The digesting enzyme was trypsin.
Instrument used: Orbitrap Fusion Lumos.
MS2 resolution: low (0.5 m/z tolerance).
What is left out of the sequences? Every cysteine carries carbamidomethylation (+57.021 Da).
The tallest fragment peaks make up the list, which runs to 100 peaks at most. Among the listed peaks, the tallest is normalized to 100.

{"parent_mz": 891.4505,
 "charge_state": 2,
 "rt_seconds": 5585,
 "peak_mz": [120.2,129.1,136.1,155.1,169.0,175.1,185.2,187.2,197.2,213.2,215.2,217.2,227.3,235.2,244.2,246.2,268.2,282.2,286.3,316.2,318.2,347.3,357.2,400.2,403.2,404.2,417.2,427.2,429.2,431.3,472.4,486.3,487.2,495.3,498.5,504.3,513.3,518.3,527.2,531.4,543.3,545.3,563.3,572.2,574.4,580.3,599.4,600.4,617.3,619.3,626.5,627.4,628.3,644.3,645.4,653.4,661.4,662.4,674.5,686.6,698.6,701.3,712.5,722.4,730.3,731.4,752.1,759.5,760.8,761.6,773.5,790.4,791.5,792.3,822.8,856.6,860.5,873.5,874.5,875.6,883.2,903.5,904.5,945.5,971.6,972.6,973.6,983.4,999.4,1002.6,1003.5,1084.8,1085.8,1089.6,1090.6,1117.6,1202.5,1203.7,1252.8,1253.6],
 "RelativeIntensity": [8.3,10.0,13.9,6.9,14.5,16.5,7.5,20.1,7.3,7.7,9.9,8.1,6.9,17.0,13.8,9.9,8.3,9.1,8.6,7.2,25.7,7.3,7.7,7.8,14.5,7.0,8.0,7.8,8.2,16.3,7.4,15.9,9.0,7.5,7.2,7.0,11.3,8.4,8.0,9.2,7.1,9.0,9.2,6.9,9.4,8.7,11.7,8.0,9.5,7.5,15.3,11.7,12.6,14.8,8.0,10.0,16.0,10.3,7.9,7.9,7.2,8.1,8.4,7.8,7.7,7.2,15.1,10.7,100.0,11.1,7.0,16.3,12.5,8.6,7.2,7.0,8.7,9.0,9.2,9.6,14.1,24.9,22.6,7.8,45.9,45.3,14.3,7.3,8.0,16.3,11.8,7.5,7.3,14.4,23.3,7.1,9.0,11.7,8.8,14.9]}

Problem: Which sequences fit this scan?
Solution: MMPGYLSVLESNLTAR [99%]

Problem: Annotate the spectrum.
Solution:
136.1 → Y immonium
175.1 → y1
235.2 → a2
246.2 → y2
347.3 → y3
400.2 → b4-NH3
417.2 → b4
545.3 → y10 2+
574.4 → y5
580.3 → b5
644.3 → y6-NH3
645.4 → y6-NH3 13C
661.4 → y6
760.8 → y14 2+
773.5 → y7-NH3
790.4 → y7
903.5 → y8
1002.6 → y9
1003.5 → y9 13C
1089.6 → y10

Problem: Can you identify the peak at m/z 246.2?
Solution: The ion y2 accounts for m/z 246.2: the last 2 residues (AR), charge 1+.

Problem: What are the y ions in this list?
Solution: y1, y2, y3, y5, y6, y7, y8, y9, y10 and y14.

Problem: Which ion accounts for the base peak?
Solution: Peak m/z 760.8 -> y14 2+: the last 14 residues (PGYLSVLESNLTAR), charge 2+.